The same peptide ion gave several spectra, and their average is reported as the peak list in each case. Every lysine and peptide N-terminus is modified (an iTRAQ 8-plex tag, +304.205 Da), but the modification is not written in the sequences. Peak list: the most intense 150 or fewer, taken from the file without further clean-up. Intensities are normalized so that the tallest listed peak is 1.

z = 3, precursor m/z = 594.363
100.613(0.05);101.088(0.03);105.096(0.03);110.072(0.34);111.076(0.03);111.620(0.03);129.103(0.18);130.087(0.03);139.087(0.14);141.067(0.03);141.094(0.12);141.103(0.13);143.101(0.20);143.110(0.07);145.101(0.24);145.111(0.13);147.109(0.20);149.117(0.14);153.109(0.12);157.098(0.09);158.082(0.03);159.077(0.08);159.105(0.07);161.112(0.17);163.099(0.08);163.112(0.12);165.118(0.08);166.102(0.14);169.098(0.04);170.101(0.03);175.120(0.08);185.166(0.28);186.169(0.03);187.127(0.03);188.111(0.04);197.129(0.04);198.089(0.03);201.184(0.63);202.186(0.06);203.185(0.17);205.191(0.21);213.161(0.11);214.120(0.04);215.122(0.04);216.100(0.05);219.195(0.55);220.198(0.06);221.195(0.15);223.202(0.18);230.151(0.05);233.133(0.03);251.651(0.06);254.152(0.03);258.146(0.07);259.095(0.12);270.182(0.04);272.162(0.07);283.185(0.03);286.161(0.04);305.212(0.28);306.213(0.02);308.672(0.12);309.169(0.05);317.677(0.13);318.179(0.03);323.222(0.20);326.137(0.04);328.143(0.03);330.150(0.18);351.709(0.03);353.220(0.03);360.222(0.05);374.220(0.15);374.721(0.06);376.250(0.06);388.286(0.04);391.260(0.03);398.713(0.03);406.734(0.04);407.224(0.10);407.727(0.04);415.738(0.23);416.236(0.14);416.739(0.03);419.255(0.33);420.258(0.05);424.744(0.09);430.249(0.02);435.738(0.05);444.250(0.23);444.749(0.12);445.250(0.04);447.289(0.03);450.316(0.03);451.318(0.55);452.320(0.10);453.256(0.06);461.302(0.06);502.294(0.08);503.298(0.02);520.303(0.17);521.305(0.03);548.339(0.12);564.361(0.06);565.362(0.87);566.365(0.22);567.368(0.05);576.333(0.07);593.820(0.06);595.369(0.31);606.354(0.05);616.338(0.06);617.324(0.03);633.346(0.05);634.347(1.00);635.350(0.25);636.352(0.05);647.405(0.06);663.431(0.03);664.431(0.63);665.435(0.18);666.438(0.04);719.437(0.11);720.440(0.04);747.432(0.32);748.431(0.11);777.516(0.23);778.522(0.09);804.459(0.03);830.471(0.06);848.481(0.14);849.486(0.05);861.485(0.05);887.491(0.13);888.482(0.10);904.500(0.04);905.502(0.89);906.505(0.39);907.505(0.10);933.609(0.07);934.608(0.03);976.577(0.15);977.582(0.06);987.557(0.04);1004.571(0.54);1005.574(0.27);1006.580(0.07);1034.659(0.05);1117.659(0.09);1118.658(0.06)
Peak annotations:
b3: 634.347
b6: 905.502
y2: 565.362
y3: 664.431
y1: 451.318
b7: 1004.571
b6 M+1: 906.505
b1: 419.255
b4: 747.432
internal VI-CO: 185.166
tag ion: 305.212
b7 M+1: 1005.574
b3 M+1: 635.350
y4: 777.516
y2 M+1: 566.365
internal GV-CO: 129.103
y3 M+1: 665.435
b2: 520.303
a7: 976.577
b5: 848.481
b6-H2O: 887.491
y2-NH3: 548.339
internal VI: 213.161
a4: 719.437
b4 M+1: 748.431
b6 M+2: 907.505
b6-NH3: 888.482
y1 M+1: 452.320
internal GV: 157.098
b8: 1117.659
y4 M+1: 778.522
internal TG: 159.077
b2-H2O: 502.294
b7 M+2: 1006.580
internal TGV: 258.146
internal ITG: 272.162
y6: 933.609
a7 M+1: 977.582
b8 M+1: 1118.658
y3-NH3: 647.405
b3-H2O: 616.338
b5-H2O: 830.471
a3: 606.354
internal TN: 216.100
b5 M+1: 849.486
b1 M+1: 420.258
y2 M+2: 567.368
b3 M+2: 636.352
y7: 1034.659
a4 M+1: 720.440
internal GVI: 270.182
y3 M+2: 666.438
internal VN: 214.120
internal ITG-H2O: 254.152
internal TN-H2O: 198.089
b2 M+1: 521.305
b3-NH3: 617.324
y2²⁺: 283.185
y6 M+1: 934.608
internal TG-H2O: 141.067
internal VI-CO M+1: 186.169
a1: 391.260
b2-H2O M+1: 503.298
tag ion M+1: 306.213
Proposed peptides:
1. NTNITGVIVNK, 0.99
Share of listed intensity explained: 55% | Bond coverage: 10 of 10 | Protein: Phosphate acetyltransferase (pta, P0A9M8) | Protein positions: 164-174 | Species: Escherichia coli | Order not shown by the fragments: none

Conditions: Biological source: Escherichia coli. The spectra were recorded with HCD fragmentation.